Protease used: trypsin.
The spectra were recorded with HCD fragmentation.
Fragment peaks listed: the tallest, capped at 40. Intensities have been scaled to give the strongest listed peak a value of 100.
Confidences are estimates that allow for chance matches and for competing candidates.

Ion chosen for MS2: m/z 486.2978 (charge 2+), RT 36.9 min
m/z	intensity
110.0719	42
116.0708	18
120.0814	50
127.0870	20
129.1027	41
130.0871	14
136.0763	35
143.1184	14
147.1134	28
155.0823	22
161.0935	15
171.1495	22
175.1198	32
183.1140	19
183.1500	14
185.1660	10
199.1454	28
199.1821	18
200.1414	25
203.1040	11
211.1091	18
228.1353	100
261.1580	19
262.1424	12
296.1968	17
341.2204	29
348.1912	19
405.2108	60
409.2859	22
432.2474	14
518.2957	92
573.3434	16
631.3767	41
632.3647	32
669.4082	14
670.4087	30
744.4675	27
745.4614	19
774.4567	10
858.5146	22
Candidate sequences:
1) INLIIGSGGK (high, 99%)
Mods: none
Chemical formula: C43H78N12O13
Theoretical neutral mass: 970.5811 Da
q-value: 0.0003
Matched peaks: {"147.1134": "y1+", "261.1580": "y3+", "348.1912": "y4+", "405.2108": "y5+", "518.2957": "y6+", "631.3767": "y7+", "744.4675": "y8+", "858.5146": "y9+", "228.1353": "b2+", "341.2204": "b3+", "129.1027": "y1-H2O+", "130.0871": "y1-NH3+", "211.1091": "b2-NH3+", "200.1414": "a2+"}